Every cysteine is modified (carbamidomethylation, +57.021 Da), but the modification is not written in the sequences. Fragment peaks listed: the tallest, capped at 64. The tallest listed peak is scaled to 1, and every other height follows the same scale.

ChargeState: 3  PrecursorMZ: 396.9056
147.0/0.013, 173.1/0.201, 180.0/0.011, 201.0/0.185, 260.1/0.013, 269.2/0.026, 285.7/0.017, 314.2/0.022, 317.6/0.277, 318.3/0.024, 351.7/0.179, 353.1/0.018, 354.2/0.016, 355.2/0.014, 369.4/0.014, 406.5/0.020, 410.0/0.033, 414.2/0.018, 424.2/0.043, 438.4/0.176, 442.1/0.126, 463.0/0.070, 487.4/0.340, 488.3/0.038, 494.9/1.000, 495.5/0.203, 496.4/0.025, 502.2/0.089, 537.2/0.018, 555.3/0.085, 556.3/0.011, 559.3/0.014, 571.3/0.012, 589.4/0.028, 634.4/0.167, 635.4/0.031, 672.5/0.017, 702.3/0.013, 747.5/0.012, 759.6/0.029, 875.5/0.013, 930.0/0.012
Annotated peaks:
m/z 487.4: y5
m/z 634.4: y6 +M[+15.9949]
m/z 317.6: y6 2+
m/z 747.5: y7 +L
m/z 410.0: y8 2+ +A
m/z 875.5: y9 +G
m/z 438.4: y9 2+
m/z 494.9: y10 2+ +L
m/z 201.0: b2 +SL
m/z 314.2: b3 +L
m/z 442.1: b5 +GA
m/z 555.3: b6 +L
m/z 351.7: b7 2+ +M[+15.9949]
m/z 759.6: b8 +G
m/z 424.2: b5-H2O
m/z 269.2: b6-H2O 2+
m/z 173.1: a2
m/z 488.3: y5 isotope
m/z 556.3: b6 isotope
m/z 635.4: y6 isotope
Sequences that fit:
1. SLLGALM[+15.9949]GIGLK, near certain, 99%
Formula: C53H97N13O15S; Theoretical neutral mass: 1187.6948 Da; Mass error: +0.2 ppm; Backbone bonds with an ion: 7 of 11; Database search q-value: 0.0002; Precursor neutral mass: 1187.695 Da

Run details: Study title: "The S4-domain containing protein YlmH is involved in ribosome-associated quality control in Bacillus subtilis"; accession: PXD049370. Biological source: Bacillus subtilis subsp. subtilis str. 168. The sample: strain: 168; material: cells; medium: LB; extract: anti-FLAG affinity pull-down, in-gel tryptic digest. The digest was prepared with trypsin. Measured on Q Exactive Plus. Fragment masses are of low resolution, good to about 0.5 m/z.